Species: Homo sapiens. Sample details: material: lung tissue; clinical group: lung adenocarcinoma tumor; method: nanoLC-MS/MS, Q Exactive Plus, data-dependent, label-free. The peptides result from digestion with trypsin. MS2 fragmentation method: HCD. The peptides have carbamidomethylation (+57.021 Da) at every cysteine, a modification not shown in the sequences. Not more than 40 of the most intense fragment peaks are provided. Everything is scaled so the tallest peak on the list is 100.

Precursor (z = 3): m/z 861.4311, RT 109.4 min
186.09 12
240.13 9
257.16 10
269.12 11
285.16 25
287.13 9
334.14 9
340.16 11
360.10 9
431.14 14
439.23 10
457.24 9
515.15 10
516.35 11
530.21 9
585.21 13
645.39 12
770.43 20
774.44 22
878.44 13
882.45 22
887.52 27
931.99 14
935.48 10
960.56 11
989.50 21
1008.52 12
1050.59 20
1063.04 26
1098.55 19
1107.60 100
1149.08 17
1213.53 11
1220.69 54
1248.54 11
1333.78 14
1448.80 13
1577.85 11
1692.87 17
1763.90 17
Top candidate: VGQTAFDVADEDILGYLEELQKK at M+1
Probability correct: 0.90
Calculated mass: 2580.2959 Da; Explained intensity: 82%; Cleavages seen: 17 of 22; Measured neutral mass: 2581.271 Da (M+1 peak); Order not fixed by the main ion series: V1-Q3, L20-K23
Interpreted peaks: 516.35 (y4), 645.39 (y5), 774.44 (y6), 887.52 (y7), 1050.59 (y8), 1107.60 (y9), 1220.69 (y10), 1333.78 (y11), 1448.80 (y12), 1577.85 (y13), 1692.87 (y14), 1763.90 (y15), 882.45 (y15++), 931.99 (y16++), 989.50 (y17++), 1063.04 (y18++), 1098.55 (y19++), 1149.08 (y20++), 285.16 (b3), 457.24 (b5), 1248.54 (b12), 439.23 (b5-H2O), 257.16 (a3), 186.09 (int(GQ)), 269.12 (int(GQT-H2O)), 287.13 (int(GQT)), 334.14 (int(AFD)), 360.10 (int(DED)), 431.14 (int(ADED))